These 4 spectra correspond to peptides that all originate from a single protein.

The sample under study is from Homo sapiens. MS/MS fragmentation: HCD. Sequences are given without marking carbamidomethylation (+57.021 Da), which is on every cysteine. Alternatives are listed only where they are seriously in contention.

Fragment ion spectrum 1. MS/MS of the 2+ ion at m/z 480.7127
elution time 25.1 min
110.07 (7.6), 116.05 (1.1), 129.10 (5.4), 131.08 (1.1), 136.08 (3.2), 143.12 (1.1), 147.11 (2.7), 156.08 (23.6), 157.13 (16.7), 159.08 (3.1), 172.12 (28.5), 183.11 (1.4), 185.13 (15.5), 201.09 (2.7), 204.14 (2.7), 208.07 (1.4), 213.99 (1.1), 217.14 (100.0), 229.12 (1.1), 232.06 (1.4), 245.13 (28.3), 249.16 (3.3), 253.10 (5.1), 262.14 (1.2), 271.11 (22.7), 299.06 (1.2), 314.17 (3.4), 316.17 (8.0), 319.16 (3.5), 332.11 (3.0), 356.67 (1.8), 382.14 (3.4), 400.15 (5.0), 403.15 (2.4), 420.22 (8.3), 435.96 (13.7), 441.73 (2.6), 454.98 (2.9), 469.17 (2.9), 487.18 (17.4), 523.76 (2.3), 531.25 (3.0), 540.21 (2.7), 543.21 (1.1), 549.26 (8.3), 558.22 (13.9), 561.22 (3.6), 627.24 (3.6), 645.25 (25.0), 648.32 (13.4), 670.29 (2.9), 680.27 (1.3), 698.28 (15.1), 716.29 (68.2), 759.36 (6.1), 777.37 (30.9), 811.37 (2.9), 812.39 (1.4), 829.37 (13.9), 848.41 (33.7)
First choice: MLASASEDH - 0.99
Assigned peaks: imm H (110.07), internal AS-CO (131.08), y1 (156.08), internal LA-CO (157.13), internal AS (159.08), internal LA (185.13), a2 (217.14), b2 (245.13), y2-H2O (253.10), y2 (271.11), b3 (316.17), internal SED (332.11), y3-H2O (382.14), y3 (400.15), internal ASED (403.15), y4-H2O (469.17), y4 (487.18), y5-H2O (540.21), y5 (558.22), y6-H2O (627.24), y6 (645.25), y7-H2O (698.28), y7 (716.29), y8-H2O (811.37), y8 (829.37)

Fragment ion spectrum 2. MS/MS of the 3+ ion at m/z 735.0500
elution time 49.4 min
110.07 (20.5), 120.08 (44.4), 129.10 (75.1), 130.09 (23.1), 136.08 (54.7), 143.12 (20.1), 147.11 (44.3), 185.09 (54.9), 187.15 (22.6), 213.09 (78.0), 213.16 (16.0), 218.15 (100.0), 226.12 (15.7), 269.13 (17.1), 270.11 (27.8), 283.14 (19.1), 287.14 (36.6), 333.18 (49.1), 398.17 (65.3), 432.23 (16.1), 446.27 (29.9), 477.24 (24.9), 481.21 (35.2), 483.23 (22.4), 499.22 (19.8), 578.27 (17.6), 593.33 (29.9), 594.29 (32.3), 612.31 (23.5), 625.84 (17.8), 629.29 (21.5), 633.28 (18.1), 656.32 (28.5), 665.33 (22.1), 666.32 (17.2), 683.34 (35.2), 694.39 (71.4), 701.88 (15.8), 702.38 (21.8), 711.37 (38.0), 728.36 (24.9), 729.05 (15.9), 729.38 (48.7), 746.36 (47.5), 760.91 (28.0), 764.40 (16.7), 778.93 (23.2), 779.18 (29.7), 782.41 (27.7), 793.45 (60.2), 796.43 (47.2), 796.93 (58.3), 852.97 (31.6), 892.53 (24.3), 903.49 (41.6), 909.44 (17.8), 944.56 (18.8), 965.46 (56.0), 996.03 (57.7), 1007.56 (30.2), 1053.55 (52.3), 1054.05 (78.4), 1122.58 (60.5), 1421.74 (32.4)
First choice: PDGQTIAVGNKDDVVTFIDAK - 0.99
Assigned peaks: imm F (120.08), y1-H2O (129.10), y1-NH3 (130.09), y1 (147.11), a2 (185.09), b2 (213.09), y2 (218.15), internal GQT-H2O (269.13), b3 (270.11), internal GQT (287.14), y3 (333.18), b4 (398.17), y4 (446.27), internal TFID (477.24), b5-H2O (481.21), b5 (499.22), y5 (593.33), b6 (612.31), y11^2 (625.84), b13^2 (656.32), b7-H2O (665.33), b7 (683.34), y6 (694.39), y13^2 (711.37), precursor-H2O^3 (729.05), precursor-NH3^3 (729.38), y14^2 (760.91), b8-H2O (764.40), b8 (782.41), y7 (793.45), y15^2 (796.43), y15^2 13C (796.93), y16^2 (852.97), y8 (892.53), y17^2 (903.49), y19^2 (996.03), y9 (1007.56), y20^2 (1053.55), y20^2 13C (1054.05), y10 (1122.58), y13 (1421.74)

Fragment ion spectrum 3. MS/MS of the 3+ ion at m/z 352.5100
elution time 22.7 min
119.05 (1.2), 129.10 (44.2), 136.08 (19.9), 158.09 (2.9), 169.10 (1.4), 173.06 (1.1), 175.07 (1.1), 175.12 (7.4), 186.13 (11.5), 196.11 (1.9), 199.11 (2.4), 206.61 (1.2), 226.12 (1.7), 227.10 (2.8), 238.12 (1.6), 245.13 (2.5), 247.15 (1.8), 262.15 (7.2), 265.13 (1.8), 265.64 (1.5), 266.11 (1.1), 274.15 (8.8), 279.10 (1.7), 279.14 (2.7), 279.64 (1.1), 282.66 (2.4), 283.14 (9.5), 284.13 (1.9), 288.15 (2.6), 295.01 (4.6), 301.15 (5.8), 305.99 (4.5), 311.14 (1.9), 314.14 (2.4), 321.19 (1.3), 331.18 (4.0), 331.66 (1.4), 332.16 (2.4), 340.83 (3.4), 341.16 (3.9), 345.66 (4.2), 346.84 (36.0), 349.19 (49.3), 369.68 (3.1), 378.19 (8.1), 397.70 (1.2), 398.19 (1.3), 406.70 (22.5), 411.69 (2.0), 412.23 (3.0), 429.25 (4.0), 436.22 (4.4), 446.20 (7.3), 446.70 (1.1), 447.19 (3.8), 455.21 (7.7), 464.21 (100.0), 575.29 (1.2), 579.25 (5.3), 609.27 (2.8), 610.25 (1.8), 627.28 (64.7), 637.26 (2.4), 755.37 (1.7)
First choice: KDGKYDSSR - 0.99
Assigned peaks: imm Y (136.08), y1-NH3 (158.09), internal DG (173.06), internal SS (175.07), y1 (175.12), internal GK (186.13), b4-NH3^2 (206.61), b2-H2O (226.12), b2-NH3 (227.10), y2-NH3 (245.13), y2 (262.15), internal YD (279.10), b3-H2O (283.14), b3-NH3 (284.13), b5-NH3^2 (288.15), b3 (301.15), y5^2 (314.14), y3-H2O (331.18), y3-NH3 (332.16), b6-NH3^2 (345.66), precursor-NH3^3 (346.84), y3 (349.19), y6-NH3^2 (369.68), y6^2 (378.19), y7-H2O^2 (397.70), y7^2 (406.70), b4-NH3 (412.23), b4 (429.25), y4-H2O (446.20), y8-H2O^2 (455.21), y4 (464.21), b5-NH3 (575.29), y5-H2O (609.27), y5-NH3 (610.25), y5 (627.28), y6 (755.37)

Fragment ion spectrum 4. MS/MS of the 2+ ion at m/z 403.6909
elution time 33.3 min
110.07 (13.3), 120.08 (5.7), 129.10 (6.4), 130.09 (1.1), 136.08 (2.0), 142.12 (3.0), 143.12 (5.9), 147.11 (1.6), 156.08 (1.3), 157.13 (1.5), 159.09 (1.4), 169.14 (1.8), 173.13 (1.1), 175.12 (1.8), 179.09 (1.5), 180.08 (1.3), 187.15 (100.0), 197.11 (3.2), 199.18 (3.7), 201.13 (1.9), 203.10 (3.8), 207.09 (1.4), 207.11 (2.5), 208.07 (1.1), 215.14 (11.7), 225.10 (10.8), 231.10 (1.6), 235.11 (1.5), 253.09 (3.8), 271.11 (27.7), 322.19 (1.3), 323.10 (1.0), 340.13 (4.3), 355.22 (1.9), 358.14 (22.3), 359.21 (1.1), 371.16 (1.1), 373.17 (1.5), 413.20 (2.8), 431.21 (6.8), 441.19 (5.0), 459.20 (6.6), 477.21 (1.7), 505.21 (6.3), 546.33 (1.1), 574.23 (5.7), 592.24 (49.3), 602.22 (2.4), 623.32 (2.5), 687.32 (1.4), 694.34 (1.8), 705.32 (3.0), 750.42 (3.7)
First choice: TLSFSHD - 0.99
Assigned peaks: imm H (110.07), imm F (120.08), internal LS-CO (173.13), a2 (187.15), internal SH-CO (197.11), internal LS (201.13), internal SH-H2O (207.09), b2 (215.14), internal SH (225.10), y2-H2O (253.09), y2 (271.11), y3-H2O (340.13), y3 (358.14), internal SFSH (459.20), y4 (505.21), y5-H2O (574.23), y5 (592.24), y6-H2O (687.32), y6 (705.32)

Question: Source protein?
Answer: THO complex subunit 3 (THOC3, Q96J01).

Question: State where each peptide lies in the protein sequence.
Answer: PDGQTIAVGNKDDVVTFIDAK (151-171), TLSFSHD (271-277), MLASASEDH (280-288), KDGKYDSSR (329-337).

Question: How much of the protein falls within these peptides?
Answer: 13% coverage, from 46 of 351 residues.